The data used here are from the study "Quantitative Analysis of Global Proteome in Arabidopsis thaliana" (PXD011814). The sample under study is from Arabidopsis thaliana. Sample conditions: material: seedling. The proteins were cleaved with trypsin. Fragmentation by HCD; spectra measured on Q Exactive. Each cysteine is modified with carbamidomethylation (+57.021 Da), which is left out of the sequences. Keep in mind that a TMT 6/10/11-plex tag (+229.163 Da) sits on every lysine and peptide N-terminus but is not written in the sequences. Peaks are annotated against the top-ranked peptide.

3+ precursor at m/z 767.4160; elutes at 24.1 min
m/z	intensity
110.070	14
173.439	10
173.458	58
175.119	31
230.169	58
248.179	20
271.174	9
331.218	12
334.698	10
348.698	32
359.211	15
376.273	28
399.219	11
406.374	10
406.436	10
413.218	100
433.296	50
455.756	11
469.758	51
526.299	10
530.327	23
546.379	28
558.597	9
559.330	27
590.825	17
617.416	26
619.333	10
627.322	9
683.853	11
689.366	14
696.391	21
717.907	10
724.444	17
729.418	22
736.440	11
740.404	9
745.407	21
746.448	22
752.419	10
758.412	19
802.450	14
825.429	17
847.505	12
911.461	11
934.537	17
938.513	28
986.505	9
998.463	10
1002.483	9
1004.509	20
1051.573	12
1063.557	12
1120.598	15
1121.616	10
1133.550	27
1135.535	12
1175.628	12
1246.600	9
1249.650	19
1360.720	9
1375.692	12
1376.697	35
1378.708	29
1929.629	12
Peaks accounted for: {"y1+": 376.273, "y2+": 433.296, "y3+": 546.379, "y4+": 617.416, "y5+": 746.448, "y6+": 847.505, "y7+": 934.537, "y9+": 1120.598, "y10+": 1249.650, "b3+": 559.330, "b4+": 696.391, "b4++": 348.698, "b5+": 825.429, "b5++": 413.218, "b6+": 938.513, "b6++": 469.758, "b7++": 526.299, "b8++": 590.825, "b9++": 619.333, "b10++": 683.853, "imm(H)": 110.070, "tag ion": 230.169}
Matches:
#1 ITDHELIEGESTEALGK (firm, 99%)
Theoretical neutral mass: 2299.2313 Da
Precursor error: -2.2 ppm
Share of listed intensity explained: 49%
Measured neutral mass: 2299.226 Da
Order not fixed by the main ion series: I1-D3